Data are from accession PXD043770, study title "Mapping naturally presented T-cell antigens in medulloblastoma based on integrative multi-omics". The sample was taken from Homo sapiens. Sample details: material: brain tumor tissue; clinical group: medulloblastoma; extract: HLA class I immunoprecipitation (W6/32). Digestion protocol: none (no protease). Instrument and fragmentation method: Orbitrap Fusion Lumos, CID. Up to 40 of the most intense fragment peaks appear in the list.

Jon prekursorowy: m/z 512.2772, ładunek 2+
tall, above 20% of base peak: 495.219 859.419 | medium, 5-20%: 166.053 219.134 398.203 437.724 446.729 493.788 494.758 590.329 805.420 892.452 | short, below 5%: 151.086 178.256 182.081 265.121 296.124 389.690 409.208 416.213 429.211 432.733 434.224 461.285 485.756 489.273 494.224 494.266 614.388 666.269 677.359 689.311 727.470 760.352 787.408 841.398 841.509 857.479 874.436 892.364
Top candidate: LPHLESQSL
Assignment confidence: 99%
Other candidates: n/a
Modified residues: none | Monoisotopic mass: 1022.5397 Da | Precursor error: +0.2 ppm | Explained intensity: 25% | Bonds covered: 5 of 8 | Taxon: Homo sapiens | Measured neutral mass: 1022.540 Da
Fragment assignments: y2 (219.134), y4 (434.224), b4 (461.285), b5 (590.329), b6 (677.359), b7 (805.420), b8 (892.452), b8^2 (446.729), y4-18 (416.213), y7-18^2 (398.203), b7-18 (787.408), b8-18 (874.436), b8-18^2 (437.724)